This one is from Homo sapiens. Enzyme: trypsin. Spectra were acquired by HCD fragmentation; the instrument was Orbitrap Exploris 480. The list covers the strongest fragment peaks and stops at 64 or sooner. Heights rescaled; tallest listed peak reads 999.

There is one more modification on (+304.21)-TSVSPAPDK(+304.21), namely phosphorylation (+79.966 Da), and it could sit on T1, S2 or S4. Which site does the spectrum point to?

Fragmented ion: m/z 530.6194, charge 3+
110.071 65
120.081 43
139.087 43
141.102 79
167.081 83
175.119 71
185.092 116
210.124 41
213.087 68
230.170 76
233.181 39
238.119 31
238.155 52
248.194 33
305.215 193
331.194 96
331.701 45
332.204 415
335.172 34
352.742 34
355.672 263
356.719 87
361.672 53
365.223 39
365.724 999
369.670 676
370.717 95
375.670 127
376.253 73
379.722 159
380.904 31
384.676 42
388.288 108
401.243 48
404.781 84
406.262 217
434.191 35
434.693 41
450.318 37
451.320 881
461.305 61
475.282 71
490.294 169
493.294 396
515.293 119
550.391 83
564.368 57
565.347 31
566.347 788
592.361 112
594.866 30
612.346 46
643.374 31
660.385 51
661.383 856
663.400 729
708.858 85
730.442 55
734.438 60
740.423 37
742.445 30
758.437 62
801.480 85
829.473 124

It is on S4, making the peptide (+304.21)-TSVS(+79.97)PAPDK(+304.21). b2 at 493.294 and b3 at 592.361 can be explained by S4 but not by S2. The site that agrees with b1 at 406.262, b2 at 493.294 and b3 at 592.361 is S4 and not T1.

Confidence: confident, 99%
What each peak is: internal PD-CO 185.092; internal PD 213.087; whole tag 305.215; y3++ 332.204; b1 406.262; y1 451.320; b2-H2O 475.282; b2 493.294; a3 564.368; y2 566.347; b3 592.361; b4-H3PO4 661.383; y3 663.400; y4 734.438; b5-H3PO4 758.437; b6-H3PO4 829.473